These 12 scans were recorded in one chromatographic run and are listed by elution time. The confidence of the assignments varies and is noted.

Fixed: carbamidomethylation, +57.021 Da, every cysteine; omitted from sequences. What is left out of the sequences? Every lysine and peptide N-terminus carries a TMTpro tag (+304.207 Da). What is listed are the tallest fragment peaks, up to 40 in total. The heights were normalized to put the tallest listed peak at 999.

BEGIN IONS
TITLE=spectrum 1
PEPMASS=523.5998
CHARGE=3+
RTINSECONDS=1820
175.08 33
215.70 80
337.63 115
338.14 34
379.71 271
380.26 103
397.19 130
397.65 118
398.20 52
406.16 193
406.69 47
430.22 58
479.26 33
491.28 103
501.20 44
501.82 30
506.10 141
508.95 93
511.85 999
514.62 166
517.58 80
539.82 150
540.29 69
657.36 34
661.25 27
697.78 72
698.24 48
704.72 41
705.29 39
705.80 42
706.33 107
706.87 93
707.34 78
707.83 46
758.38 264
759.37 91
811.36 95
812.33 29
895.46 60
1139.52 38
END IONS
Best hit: ADSTTDEDVRR
Assignment confidence: 90%
Elemental formula: C56[13C]7H106N18[15N]2O26 | Theoretical neutral mass: 1567.7763 Da | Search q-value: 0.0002
Marked peaks: y1+ 175.08; y3++ 215.70; y5++ 337.63; y3+ 430.22; b2+ 491.28; p-H2O+++ 517.58; y9++ 539.82; y5-NH3+ 657.36; b4-H2O+ 661.25; b10++ 697.78; b6+ 895.46; b8+ 1139.52

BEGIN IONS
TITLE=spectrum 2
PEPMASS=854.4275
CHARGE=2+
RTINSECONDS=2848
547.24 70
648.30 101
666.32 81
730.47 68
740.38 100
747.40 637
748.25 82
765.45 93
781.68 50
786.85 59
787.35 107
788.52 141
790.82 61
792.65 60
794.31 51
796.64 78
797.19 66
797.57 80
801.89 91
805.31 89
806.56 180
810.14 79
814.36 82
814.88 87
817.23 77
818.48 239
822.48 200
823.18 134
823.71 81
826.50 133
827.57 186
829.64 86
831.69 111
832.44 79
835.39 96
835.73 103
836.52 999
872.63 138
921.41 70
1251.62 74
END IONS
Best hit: DESLGDSSGVPGQR
Assignment confidence: 60%
Marked peaks: y8+ 787.35; b5-H2O+ 788.52; b5+ 806.56; b6+ 921.41; b10+ 1251.62

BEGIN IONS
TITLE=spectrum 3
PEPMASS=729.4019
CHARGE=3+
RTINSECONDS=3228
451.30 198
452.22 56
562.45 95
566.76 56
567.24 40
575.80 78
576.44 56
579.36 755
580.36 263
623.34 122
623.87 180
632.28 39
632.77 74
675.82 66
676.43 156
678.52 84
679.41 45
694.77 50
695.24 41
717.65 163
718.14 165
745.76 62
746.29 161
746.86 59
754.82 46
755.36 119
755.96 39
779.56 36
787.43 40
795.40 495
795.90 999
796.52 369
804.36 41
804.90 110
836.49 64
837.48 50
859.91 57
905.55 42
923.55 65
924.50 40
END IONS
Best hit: AATSAGDANSLSGTVQK
Assignment confidence: 99%
Elemental formula: C79[13C]14H158N22[15N]4O33 | Theoretical neutral mass: 2185.1836 Da | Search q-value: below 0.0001
Marked peaks: y1+ 451.30; y1+ isotope 452.22; y8++ 562.45; b10++ 575.80; y2+ 579.36; y2+ isotope 580.36; b11-H2O++ 623.34; b11++ 632.28; b12++ 675.82; y3+ 678.52; y3+ isotope 679.41; b14++ 755.36; y4+ 779.56; b15-H2O++ 795.40; b15++ 804.90; y5+ 836.49; y6-H2O+ 905.55; y6+ 923.55; y6+ isotope 924.50

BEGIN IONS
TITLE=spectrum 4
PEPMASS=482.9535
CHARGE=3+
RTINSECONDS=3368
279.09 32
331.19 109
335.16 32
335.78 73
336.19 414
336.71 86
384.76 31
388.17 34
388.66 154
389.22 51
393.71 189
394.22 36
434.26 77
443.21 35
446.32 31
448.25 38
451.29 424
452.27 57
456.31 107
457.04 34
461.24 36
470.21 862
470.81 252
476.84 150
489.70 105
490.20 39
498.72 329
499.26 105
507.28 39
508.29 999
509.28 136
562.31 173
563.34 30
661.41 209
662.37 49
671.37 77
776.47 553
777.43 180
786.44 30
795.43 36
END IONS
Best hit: SVAVDYGK
Assignment confidence: 99%
Elemental formula: C53[13C]14H109N11[15N]4O19 | Theoretical neutral mass: 1445.8375 Da | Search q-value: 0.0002
Marked peaks: b4++ 331.19; y3++ 336.19; b5++ 388.66; y4++ 393.71; y5++ 443.21; y1+ 451.29; y1+ isotope 452.27; b6-H2O++ 461.24; b6++ 470.21; b7-H2O++ 489.70; b7++ 498.72; y2+ 508.29; y2+ isotope 509.28; b3+ 562.31; b3+ isotope 563.34; b4+ 661.41; b4+ isotope 662.37; y3+ 671.37; b5+ 776.47; b5+ isotope 777.43; y4+ 786.44

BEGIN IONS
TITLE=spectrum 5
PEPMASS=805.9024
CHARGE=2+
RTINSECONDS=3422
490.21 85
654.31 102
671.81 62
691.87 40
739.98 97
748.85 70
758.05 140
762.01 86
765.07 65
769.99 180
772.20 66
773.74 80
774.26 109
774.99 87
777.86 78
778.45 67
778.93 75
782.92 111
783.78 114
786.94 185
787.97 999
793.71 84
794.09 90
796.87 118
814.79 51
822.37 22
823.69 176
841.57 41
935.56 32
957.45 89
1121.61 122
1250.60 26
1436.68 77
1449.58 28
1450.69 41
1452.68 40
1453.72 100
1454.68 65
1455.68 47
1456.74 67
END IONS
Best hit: GYEPALADEADR
Assignment confidence: 90%
Elemental formula: C63[13C]7H108N16[15N]2O25 | Theoretical neutral mass: 1609.7909 Da | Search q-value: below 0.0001
Marked peaks: y4+ 490.21; b3+ 654.31; p-H2O++ 796.87; b5+ 822.37; b6+ 935.56; y9+ 957.45; b8+ 1121.61; b9+ 1250.60; b11+ 1436.68

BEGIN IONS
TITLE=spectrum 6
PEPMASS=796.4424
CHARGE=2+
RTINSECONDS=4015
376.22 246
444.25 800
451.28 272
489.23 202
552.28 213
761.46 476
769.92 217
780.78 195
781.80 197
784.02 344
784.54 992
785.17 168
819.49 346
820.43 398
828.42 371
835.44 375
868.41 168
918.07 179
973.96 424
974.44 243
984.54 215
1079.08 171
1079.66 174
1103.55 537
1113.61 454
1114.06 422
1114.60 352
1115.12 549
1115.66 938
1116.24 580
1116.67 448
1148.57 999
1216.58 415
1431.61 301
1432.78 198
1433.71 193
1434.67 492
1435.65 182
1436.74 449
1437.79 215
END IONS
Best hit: AISMQPTDGLVR
Assignment confidence: 90%
Elemental formula: C62[13C]7H119N17[15N]2O21S | Theoretical neutral mass: 1590.8724 Da | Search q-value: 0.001
Marked peaks: b1+ 376.22; y4+ 444.25; b2+ 489.23; y10++ 552.28; b5+ 835.44; y8-NH3+ 868.41; y10+ 1103.55; b8+ 1148.57; y11+ 1216.58

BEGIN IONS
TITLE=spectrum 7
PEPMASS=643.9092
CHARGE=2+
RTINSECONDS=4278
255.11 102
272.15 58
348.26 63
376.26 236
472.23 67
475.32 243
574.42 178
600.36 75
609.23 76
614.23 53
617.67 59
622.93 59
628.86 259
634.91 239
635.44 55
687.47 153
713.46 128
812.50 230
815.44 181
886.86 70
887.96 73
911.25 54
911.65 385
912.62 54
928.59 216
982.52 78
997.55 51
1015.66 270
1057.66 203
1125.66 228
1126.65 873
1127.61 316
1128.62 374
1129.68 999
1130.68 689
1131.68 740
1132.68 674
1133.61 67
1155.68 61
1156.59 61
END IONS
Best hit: AVVLQLSPR
Assignment confidence: 99%
Elemental formula: C52[13C]7H104N14[15N]2O15 | Theoretical neutral mass: 1285.8043 Da | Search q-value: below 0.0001
Marked peaks: y2-NH3+ 255.11; y2+ 272.15; a1+ 348.26; b1+ 376.26; y4+ 472.23; b2+ 475.32; b3+ 574.42; y5+ 600.36; p-H2O++ 634.91; b4+ 687.47; y6+ 713.46; y7+ 812.50; b5+ 815.44; y8+ 911.65; y8+ isotope 912.62; b6+ 928.59; b7-H2O+ 997.55; b7+ 1015.66

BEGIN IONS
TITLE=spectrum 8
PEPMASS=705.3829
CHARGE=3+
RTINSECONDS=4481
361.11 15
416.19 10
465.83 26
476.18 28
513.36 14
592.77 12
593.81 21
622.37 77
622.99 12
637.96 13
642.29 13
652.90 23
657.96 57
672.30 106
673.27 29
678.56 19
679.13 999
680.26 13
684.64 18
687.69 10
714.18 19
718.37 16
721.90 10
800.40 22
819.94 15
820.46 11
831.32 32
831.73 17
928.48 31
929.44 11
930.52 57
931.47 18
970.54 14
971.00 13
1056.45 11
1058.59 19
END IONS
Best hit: ANDLLVQQGAQPVDWR
Assignment confidence: 90%
Elemental formula: C87[13C]7H149N25[15N]2O28 | Theoretical neutral mass: 2113.1241 Da | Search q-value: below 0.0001
Marked peaks: b6++ 465.83; y3+ 476.18; b8++ 593.81; b9++ 622.37; b10++ 657.96; y5+ 672.30; y5+ isotope 673.27; y6+ 800.40; b5+ 831.32; y8+ 928.48; y8+ isotope 929.44; b6+ 930.52; b6+ isotope 931.47; y9+ 1056.45

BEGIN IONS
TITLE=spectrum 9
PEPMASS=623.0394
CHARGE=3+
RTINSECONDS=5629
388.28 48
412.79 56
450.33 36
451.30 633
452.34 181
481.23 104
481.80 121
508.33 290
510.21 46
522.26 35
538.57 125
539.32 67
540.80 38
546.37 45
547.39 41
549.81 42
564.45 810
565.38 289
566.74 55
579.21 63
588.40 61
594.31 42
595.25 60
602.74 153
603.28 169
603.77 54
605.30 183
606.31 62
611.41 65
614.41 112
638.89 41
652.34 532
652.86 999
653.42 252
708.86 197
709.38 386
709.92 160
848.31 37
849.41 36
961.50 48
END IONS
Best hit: VSLEDLDQVLK
Assignment confidence: 90%
Elemental formula: C71[13C]14H145N15[15N]4O26 | Theoretical neutral mass: 1866.0959 Da | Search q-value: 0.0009
Marked peaks: y1+ 451.30; y1+ isotope 452.34; b6++ 481.23; y2-H2O+ 546.37; y2+ 564.45; y2+ isotope 565.38; b8++ 603.28; b9++ 652.34; b10++ 709.38; b5+ 848.31; b6+ 961.50

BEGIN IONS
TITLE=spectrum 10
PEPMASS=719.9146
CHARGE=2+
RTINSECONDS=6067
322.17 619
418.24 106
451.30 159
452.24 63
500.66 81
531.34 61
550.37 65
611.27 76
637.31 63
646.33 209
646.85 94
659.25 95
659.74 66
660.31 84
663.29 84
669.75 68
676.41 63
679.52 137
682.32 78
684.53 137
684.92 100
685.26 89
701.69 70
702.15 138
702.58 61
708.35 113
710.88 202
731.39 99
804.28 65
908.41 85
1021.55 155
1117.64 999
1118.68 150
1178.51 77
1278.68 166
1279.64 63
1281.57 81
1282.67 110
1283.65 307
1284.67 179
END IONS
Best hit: LLAEALSDFR
Assignment confidence: 99%
Elemental formula: C59[13C]7H108N14[15N]2O19 | Theoretical neutral mass: 1437.8152 Da | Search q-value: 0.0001
Marked peaks: y2+ 322.17; b1+ 418.24; b2+ 531.34; y5+ 637.31; y6+ 708.35; p-H2O++ 710.88; b4+ 731.39; y8+ 908.41; y9+ 1021.55; b8+ 1117.64; b8+ isotope 1118.68

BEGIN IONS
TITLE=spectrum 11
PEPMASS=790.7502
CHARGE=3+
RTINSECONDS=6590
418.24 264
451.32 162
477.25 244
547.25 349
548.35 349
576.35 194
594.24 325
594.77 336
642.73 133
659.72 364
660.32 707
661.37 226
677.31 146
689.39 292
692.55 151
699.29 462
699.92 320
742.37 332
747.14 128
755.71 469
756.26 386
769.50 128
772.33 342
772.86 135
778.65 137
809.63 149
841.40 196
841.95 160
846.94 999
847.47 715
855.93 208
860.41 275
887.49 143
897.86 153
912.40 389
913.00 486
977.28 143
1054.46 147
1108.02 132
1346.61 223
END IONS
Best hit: TFTETGLDDLITVLEGDAR
Assignment confidence: 90%
Elemental formula: C97[13C]7H169N23[15N]2O37 | Theoretical neutral mass: 2369.2287 Da | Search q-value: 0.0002
Marked peaks: y4+ 418.24; y5+ 547.25; b9++ 642.73; y6+ 660.32; y6+ isotope 661.37; b10++ 699.29; b11-H2O++ 747.14; b11++ 755.71; b13-H2O++ 846.94; b13++ 855.93; y8+ 860.41; b14++ 913.00; b15++ 977.28; b7+ 1054.46

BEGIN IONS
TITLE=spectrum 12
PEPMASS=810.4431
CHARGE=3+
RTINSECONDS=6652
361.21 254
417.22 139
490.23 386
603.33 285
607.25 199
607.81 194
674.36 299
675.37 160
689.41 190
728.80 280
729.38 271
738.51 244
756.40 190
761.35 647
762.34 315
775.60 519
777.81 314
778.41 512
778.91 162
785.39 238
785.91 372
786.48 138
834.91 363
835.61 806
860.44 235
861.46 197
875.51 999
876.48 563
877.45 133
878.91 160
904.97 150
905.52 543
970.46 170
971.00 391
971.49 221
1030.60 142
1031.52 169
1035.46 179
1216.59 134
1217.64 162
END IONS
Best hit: LAEAWPQLGEGLVSALEWR
Assignment confidence: 99%
Elemental formula: C106[13C]7H174N26[15N]2O31 | Theoretical neutral mass: 2428.3075 Da | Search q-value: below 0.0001
Marked peaks: y2+ 361.21; y3+ 490.23; y4+ 603.33; y5+ 674.36; y5+ isotope 675.37; b4+ 689.41; b11++ 728.80; y6+ 761.35; y6+ isotope 762.34; y14++ 778.41; b12++ 785.91; b13++ 834.91; y7+ 860.44; b5+ 875.51; b5+ isotope 876.48; b14++ 878.91; b15-H2O++ 904.97; b16++ 970.46; y17++ 971.49; y9+ 1030.60; b17++ 1035.46; y11+ 1216.59

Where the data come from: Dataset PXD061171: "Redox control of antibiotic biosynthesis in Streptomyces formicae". Material from Streptomyces formicae was analysed. Sample details: material: whole-cell biomass; medium: SFM agar; time: 5 days growth. The protein sample was treated with trypsin for digestion. Fragmentation: CID; instrument: Orbitrap Eclipse. The fragment scans are low resolution (about ±0.5 m/z).